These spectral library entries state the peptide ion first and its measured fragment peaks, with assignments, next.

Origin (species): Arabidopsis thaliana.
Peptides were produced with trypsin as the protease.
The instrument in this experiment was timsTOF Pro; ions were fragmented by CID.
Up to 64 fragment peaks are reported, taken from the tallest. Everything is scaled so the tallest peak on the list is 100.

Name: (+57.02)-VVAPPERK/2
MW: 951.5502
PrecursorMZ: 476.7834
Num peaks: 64
182.982 2
228.178 7 a2
256.163 3
256.177 3
257.176 2
279.174 1
313.689 2 y5++
319.686 2
321.173 2
321.213 1
327.209 2 b3
327.233 1
341.187 2
342.176 2
349.211 6 y6++
365.197 1
392.215 1
399.203 2
415.254 1
438.238 2
454.766 1
458.185 1
480.277 2
481.248 4
487.287 1
498.271 12
512.288 3 y4-NH3
526.323 1
529.316 16 y4
529.342 1
545.234 2
566.346 2
568.317 1
568.839 2
569.314 20
574.340 1
584.345 1
608.367 5 y5-H2O
609.338 6 y5-NH3
625.307 1
626.373 57 y5
626.515 1
627.765 2
628.398 1
643.407 2
646.336 1
646.347 6
650.362 2 b6
664.269 1
668.388 3
679.410 1
680.382 2 y6-NH3
680.415 1
681.384 2
697.299 2
697.410 100 y6
698.380 2
725.417 2
779.454 1 y7-NH3
780.474 1
786.345 1
796.480 20 y7
797.447 2
855.458 2
Confidence in the match: fairly confident, 85%

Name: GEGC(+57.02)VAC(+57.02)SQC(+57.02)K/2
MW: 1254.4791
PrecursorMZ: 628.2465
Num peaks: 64
280.165 5
313.131 6
329.101 5
338.153 5
355.150 6
360.102 5
377.154 7 y6++
378.176 4
384.192 8
386.115 8 b4-H2O
397.228 7
404.130 11 b4
427.734 5
435.210 6 y3
439.258 20
485.193 13 b5-H2O
487.263 5
491.146 5
496.775 6
498.207 5
505.218 5 y4-NH3
505.253 5
506.712 4 y8++
507.213 5 y8++ isotope
511.297 6
513.368 7
522.245 10 y4
528.239 6
535.219 13 y9++
564.739 5
568.218 4
569.784 5
570.816 5
571.324 6
573.799 5
574.231 8 b6
576.310 5
576.784 5
577.669 5
578.277 6
579.814 5
584.299 6
607.281 8
609.338 8
611.776 5
619.803 7
620.200 5
620.256 7
682.266 11 y5
682.278 59
719.410 8
753.310 99 y6
755.299 8
755.347 7
804.411 5
820.270 6
852.407 32
873.435 5
896.439 5
1069.432 29 y9
1157.668 76
1254.591 16
1255.645 100
1256.680 39
Confidence in the match: confident, 99%